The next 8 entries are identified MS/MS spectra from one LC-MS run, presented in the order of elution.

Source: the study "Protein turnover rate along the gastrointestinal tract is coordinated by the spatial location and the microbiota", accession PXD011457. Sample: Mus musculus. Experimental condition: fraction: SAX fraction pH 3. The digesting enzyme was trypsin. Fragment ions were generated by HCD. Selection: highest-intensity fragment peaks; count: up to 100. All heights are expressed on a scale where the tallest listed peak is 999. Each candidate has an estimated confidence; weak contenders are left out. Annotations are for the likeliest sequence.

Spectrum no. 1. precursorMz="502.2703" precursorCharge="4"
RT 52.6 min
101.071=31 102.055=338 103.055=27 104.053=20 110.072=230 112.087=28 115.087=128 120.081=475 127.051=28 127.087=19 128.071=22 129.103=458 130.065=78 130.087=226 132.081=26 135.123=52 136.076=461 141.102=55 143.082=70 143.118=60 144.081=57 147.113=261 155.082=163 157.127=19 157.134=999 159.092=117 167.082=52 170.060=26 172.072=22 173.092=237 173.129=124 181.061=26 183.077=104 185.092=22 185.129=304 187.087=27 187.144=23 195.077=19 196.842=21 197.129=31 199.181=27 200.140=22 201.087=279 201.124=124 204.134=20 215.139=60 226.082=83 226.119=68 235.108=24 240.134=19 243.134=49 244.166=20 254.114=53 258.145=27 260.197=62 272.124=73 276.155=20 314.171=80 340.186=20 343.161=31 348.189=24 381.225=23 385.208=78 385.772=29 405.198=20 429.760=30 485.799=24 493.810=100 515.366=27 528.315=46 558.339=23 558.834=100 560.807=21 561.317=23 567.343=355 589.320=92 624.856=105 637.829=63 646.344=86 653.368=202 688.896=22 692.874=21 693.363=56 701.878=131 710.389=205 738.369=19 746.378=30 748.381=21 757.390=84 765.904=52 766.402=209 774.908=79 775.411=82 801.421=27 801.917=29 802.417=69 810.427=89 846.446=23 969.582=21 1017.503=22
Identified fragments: 102.055 is Imm-E, 112.087 is Imm-R-NH3, 115.087 is int(AA-CO), 120.081 is Imm-F, 129.103 is y1-H2O, 130.087 is y1-NH3, 143.082 is int(AA), 147.113 is y1, 157.134 is a2, 172.072 is int(NG), 173.092 is int(EA-CO), 183.077 is int(EA-H2O), 185.129 is b2, 201.087 is int(EA), 215.139 is int(IE-CO), 235.108 is int(FS), 243.134 is int(IE), 254.114 is int(EAA-H2O), 260.197 is y2, 272.124 is int(EAA), 314.171 is b3, 385.208 is b4, 385.772 is y6++, 493.810 is y8++, 515.366 is y4, 558.339 is y9-H2O++, 558.834 is y9-NH3++, 567.343 is y9++, 624.856 is y10++, 653.368 is y11++, 701.878 is y12-NH3++, 710.389 is y12++, 765.904 is y13-H2O++, 766.402 is y13-NH3++, 774.908 is y13++, 775.411 is y13++ iso1, 801.421 is y14-H2O++, 801.917 is y14-NH3++, 802.417 is y14-NH3++ iso1, 810.427 is y14++, 969.582 is y8-NH3
Suggested sequence: AIEAAENGDFSEVRRVLK isolated at M+2
Posterior probability: 0.99

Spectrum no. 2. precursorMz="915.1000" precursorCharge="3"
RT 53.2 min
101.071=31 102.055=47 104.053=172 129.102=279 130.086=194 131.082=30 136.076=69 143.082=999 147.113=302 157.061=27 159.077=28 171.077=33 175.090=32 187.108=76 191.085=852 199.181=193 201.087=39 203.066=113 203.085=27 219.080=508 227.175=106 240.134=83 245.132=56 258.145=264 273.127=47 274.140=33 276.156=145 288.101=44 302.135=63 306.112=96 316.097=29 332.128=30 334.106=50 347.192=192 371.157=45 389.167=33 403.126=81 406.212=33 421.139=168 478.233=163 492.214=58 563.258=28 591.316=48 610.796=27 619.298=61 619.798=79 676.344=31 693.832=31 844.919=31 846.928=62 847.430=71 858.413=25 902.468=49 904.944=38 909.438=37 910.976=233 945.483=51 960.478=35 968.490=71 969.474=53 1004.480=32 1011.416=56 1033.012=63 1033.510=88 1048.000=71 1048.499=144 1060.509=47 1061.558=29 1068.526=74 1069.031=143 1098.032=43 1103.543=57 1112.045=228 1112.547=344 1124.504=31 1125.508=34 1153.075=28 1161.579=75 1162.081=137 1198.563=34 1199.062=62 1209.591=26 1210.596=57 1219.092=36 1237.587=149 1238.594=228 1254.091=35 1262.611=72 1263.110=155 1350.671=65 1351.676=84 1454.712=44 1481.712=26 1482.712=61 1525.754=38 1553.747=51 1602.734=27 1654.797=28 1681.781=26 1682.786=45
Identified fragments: 101.071 is Imm-Q, 102.055 is Imm-E, 104.053 is Imm-M, 129.102 is y1-H2O, 130.086 is y1-NH3, 136.076 is Imm-Y, 147.113 is y1, 191.085 is a2, 219.080 is b2, 258.145 is y2-NH3, 288.101 is b3-H2O, 302.135 is int(SDV), 306.112 is b3, 316.097 is int(MSD-H2O), 334.106 is int(MSD), 389.167 is int(SDVS), 403.126 is b4-H2O, 406.212 is y3, 421.139 is b4, 902.468 is y14-NH3++, 910.976 is y14++, 968.490 is y15++, 1033.012 is y16++, 1033.510 is y16++ iso1, 1068.526 is y17++, 1069.031 is y17++ iso1, 1112.045 is y18++, 1112.547 is y18++ iso1, 1153.075 is y19-NH3++, 1161.579 is y19++, 1162.081 is y19++ iso1, 1210.596 is y9, 1219.092 is y20++, 1254.091 is y21-NH3++, 1262.611 is y21++, 1263.110 is y21++ iso1
Suggested sequence: SMSDVSAEDVQNLRQVRYEEMQK isolated at M+1
Posterior probability: 0.99

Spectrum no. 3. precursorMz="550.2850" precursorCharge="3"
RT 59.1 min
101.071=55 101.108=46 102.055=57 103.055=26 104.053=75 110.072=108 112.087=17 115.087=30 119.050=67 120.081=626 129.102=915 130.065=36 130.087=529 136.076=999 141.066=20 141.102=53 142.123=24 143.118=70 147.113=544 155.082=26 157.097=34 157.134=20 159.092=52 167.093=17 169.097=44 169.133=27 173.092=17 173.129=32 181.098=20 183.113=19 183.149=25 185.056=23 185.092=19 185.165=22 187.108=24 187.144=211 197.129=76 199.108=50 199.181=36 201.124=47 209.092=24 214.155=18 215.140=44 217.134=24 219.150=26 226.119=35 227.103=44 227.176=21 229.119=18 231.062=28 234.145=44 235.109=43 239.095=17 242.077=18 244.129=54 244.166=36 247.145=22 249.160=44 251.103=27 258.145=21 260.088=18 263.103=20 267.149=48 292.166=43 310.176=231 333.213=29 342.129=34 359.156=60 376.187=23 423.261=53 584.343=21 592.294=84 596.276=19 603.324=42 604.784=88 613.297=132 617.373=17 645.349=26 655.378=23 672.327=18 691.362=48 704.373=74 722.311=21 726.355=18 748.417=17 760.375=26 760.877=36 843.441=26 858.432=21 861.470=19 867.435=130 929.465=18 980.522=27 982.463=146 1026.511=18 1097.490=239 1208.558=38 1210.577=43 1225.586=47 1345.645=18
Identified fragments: 101.108 is a1, 112.087 is Imm-R-NH3, 120.081 is Imm-F, 129.102 is y1-H2O, 130.087 is y1-NH3, 136.076 is Imm-Y, 147.113 is y1, 155.082 is int(TA-H2O), 173.092 is int(TA), 201.124 is int(DI-CO), 226.119 is b2-H2O, 227.103 is b2-NH3, 229.119 is int(DI), 231.062 is int(DD), 235.109 is int(FD-CO), 244.129 is b2, 263.103 is int(FD), 292.166 is y2-H2O, 310.176 is y2, 342.129 is b3-NH3, 359.156 is b3, 376.187 is int(LFD), 423.261 is y3, 604.784 is b10-NH3++, 613.297 is b10++, 645.349 is y10++, 760.375 is y12++, 760.877 is y12++ iso1, 1208.558 is b10-NH3, 1225.586 is b10
Suggested sequence: KDDYTARLFDIYK isolated at M+1
Posterior probability: 0.99

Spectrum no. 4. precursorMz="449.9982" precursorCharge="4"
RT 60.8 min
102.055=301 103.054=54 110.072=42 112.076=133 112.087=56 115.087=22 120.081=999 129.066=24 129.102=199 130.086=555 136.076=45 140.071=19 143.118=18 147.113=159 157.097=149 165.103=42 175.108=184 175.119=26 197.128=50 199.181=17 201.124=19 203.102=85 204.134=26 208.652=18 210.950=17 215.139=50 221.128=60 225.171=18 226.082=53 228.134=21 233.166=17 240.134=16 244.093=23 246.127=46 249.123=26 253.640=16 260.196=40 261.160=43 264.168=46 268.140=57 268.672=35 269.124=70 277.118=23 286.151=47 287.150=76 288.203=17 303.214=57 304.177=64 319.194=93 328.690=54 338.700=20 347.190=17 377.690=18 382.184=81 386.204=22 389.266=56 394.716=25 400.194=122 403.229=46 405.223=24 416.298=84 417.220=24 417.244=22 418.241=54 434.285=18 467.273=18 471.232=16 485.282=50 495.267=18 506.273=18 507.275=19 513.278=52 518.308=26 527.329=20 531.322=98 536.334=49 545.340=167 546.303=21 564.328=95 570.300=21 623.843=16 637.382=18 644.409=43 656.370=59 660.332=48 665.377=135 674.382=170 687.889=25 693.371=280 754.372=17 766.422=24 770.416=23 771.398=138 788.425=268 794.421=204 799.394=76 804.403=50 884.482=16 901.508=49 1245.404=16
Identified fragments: 102.055 is Imm-E, 112.087 is Imm-R-NH3, 120.081 is Imm-F, 129.102 is y1-H2O, 130.086 is y1-NH3, 147.113 is y1, 175.108 is a2, 203.102 is b2, 208.652 is y3++, 221.128 is int(TF-CO), 226.082 is int(NE-H2O), 228.134 is int(IN), 233.166 is int(IF-CO), 244.093 is int(NE), 249.123 is int(TF), 253.640 is b4++, 260.196 is y2, 261.160 is int(IF), 264.168 is y4-H2O++, 268.140 is int(ER-H2O), 277.118 is int(FE), 286.151 is int(ER), 304.177 is int(FR), 328.690 is y5-H2O++, 386.204 is y6-NH3++, 394.716 is y6++, 405.223 is int(TFR), 416.298 is y3, 506.273 is b4, 507.275 is b4 iso1, 518.308 is int(TFRI), 527.329 is y4-H2O, 545.340 is y4, 546.303 is int(RIFE), 564.328 is int(FRIF), 656.370 is y5-H2O, 674.382 is y5, 766.422 is b6, 770.416 is y6-H2O, 771.398 is y6-NH3, 788.425 is y6, 884.482 is y7-NH3, 901.508 is y7
Suggested sequence: TTFRIFEINEERLK isolated at M+1
Posterior probability: 0.99

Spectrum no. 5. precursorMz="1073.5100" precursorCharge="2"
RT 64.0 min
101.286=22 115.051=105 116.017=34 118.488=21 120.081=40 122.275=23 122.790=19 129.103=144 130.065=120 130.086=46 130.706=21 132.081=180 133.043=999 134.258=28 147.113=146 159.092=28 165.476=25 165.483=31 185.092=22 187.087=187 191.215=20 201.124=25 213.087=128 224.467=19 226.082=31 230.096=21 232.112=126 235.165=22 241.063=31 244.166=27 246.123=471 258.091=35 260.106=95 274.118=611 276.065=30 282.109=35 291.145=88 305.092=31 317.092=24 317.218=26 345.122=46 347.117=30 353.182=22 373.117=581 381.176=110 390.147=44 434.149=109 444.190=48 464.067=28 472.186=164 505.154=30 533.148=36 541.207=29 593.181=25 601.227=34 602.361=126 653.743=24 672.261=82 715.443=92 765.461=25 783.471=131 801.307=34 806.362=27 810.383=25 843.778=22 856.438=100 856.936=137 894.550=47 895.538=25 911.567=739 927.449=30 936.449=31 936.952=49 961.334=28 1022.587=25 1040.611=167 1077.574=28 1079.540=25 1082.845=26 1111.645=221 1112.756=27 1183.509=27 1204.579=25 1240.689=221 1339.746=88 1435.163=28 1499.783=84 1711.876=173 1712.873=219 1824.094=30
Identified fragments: 129.103 is y1-H2O, 130.086 is y1-NH3, 133.043 is Imm-C(cam), 147.113 is y1, 159.092 is Imm-W, 185.092 is int(PD-CO), 213.087 is int(PD), 230.096 is int(C(cam)P-CO), 232.112 is int(C(cam)V-CO), 246.123 is a2, 258.091 is int(C(cam)P), 260.106 is int(C(cam)V), 274.118 is b2, 276.065 is int(DC(cam)), 317.218 is y3, 347.117 is int(WC(cam)), 373.117 is int(C(cam)PD), 434.149 is b3, 472.186 is int(PDC(cam)V), 533.148 is int(C(cam)PDC(cam)), 601.227 is int(PDC(cam)VE), 602.361 is y5, 672.261 is int(PDC(cam)VEA), 715.443 is y6, 856.438 is y15++, 856.936 is y15++ iso1, 911.567 is y8, 927.449 is y16-H2O++, 936.449 is y16++, 936.952 is y16++ iso1, 1040.611 is y9, 1111.645 is y10, 1240.689 is y11, 1339.746 is y12, 1499.783 is y13, 1711.876 is y15, 1712.873 is y15 iso1
Suggested sequence: SWC(cam)PDC(cam)VEAEPVIREGLK isolated at M+1
Posterior probability: 0.99

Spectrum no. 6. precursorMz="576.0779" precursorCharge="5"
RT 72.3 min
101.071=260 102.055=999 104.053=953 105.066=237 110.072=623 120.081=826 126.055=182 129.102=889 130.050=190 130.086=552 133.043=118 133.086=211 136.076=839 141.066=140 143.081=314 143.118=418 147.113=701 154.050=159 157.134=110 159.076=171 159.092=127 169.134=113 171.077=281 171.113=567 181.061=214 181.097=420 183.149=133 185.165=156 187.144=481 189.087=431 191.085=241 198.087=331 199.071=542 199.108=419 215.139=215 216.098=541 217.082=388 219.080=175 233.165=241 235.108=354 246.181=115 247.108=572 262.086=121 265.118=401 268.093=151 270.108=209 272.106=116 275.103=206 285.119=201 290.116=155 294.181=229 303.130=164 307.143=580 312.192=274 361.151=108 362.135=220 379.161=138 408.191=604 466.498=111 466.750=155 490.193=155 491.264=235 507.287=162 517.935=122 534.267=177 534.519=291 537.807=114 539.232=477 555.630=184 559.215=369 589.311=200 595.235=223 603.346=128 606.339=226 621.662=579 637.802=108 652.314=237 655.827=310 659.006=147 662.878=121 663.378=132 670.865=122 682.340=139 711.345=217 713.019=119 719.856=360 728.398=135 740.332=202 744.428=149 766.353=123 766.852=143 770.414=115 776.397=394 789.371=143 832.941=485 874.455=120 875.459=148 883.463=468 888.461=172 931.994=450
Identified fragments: 101.071 is Imm-Q, 102.055 is a1, 104.053 is Imm-M, 110.072 is Imm-H, 129.102 is y1-H2O, 130.086 is y1-NH3, 133.043 is Imm-C(cam), 136.076 is Imm-Y, 141.066 is int(AS-H2O), 147.113 is y1, 159.076 is int(AS), 171.113 is int(PT-CO), 181.097 is int(PT-H2O), 187.144 is int(TL-CO), 189.087 is int(SE-CO), 191.085 is int(SM-CO), 198.087 is int(SQ-H2O), 199.071 is int(SE-H2O), 199.108 is int(PT), 215.139 is int(TL), 216.098 is int(SQ), 217.082 is int(SE), 219.080 is int(SM), 262.086 is int(TC(cam)), 265.118 is a2, 275.103 is b2-H2O, 285.119 is int(SQS-H2O), 290.116 is y2-NH3, 294.181 is int(PTL-H2O), 303.130 is int(SQS), 307.143 is y2, 312.192 is int(PTL), 361.151 is int(YSQ-H2O), 362.135 is b3-H2O, 379.161 is int(YSQ), 408.191 is y3, 490.193 is b4-H2O, 517.935 is y12+++, 539.232 is y4, 555.630 is y13+++, 589.311 is y14+++, 595.235 is b5, 621.662 is y15+++, 652.314 is y5, 655.827 is y10++, 711.345 is y11-NH3++, 719.856 is y11++, 776.397 is y12++, 789.371 is y6, 832.941 is y13++, 874.455 is y14-H2O++, 883.463 is y14++, 931.994 is y15++
Suggested sequence: EYSQSMASEPTLLQHRVEHLMTC(cam)K isolated at M+1
Posterior probability: 0.99

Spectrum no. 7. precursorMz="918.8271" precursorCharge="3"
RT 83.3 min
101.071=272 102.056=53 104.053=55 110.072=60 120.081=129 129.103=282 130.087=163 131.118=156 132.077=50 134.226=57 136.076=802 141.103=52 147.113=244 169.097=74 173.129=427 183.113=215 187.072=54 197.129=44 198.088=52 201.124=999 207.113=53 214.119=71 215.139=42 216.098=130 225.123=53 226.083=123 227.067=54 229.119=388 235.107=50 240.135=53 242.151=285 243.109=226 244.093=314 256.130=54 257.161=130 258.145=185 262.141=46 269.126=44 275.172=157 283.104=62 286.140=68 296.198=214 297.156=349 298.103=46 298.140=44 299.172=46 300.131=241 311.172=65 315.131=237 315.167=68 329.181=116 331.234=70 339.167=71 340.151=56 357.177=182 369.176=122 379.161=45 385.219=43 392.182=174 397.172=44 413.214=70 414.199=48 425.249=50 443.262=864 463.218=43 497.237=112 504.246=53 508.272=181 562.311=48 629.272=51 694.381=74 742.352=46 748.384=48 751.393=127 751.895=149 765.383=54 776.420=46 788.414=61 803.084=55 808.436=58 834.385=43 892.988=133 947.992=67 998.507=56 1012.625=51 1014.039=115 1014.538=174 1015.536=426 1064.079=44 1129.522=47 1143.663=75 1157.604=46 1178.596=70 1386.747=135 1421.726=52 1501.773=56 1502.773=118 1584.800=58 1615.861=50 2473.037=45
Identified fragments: 101.071 is Imm-Q, 104.053 is Imm-M, 129.103 is y1-H2O, 130.087 is y1-NH3, 147.113 is y1, 173.129 is a2, 183.113 is b2-H2O, 201.124 is b2, 257.161 is y2-H2O, 258.145 is y2-NH3, 275.172 is y2, 286.140 is int(DAV), 296.198 is b3-H2O, 297.156 is int(PAQ), 299.172 is int(QGL), 300.131 is int(NQG), 315.131 is int(QDA), 329.181 is y3-NH3, 357.177 is int(LQD), 413.214 is int(AVNQ), 414.199 is int(QDAV), 425.249 is y4-H2O, 443.262 is y4, 751.393 is y13++, 751.895 is y13++ iso1, 892.988 is y16++, 1012.625 is y9, 1014.039 is y18++, 1014.538 is y18++ iso1, 1143.663 is y10, 1386.747 is y12, 1501.773 is y13, 1502.773 is y13 iso1
Suggested sequence: LSLQDAVNQGLIDQDMATRLKPAQK isolated at M+1
Posterior probability: 0.85

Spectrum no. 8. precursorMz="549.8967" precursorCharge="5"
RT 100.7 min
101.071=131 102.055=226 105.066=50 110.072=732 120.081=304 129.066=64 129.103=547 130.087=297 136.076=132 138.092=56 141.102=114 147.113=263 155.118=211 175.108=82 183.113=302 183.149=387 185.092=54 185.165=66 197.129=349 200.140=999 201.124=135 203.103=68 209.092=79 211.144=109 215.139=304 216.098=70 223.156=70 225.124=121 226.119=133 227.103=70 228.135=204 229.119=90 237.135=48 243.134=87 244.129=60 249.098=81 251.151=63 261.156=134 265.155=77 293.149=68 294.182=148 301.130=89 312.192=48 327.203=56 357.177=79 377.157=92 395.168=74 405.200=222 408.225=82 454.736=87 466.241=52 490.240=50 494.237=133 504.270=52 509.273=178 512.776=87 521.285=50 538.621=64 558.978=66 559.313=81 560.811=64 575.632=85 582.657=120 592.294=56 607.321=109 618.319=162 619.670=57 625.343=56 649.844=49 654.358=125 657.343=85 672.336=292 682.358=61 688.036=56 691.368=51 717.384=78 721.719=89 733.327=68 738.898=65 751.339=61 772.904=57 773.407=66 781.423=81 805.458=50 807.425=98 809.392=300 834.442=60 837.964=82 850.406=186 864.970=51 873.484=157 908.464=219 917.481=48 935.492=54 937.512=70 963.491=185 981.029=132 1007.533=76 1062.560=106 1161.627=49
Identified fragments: 101.071 is Imm-Q, 102.055 is a1, 110.072 is Imm-H, 120.081 is Imm-F, 129.103 is y1-H2O, 130.087 is y1-NH3, 147.113 is y1, 215.139 is a2, 225.124 is b2-H2O, 243.134 is b2, 294.182 is y2, 312.192 is int(PIT), 521.285 is y14+++, 558.978 is y15+++, 559.313 is y15+++ iso1, 582.657 is y16+++, 654.358 is y18+++, 688.036 is y19+++, 721.719 is y20+++, 772.904 is y14-NH3++, 773.407 is y14-NH3++ iso1, 781.423 is y14++, 837.964 is y15++, 864.970 is y16-NH3++, 873.484 is y16++, 937.512 is y17++, 981.029 is y18++
Suggested sequence: ELEPITTSQALQIAGRAGRFSSHFK isolated at M+1
Posterior probability: 0.99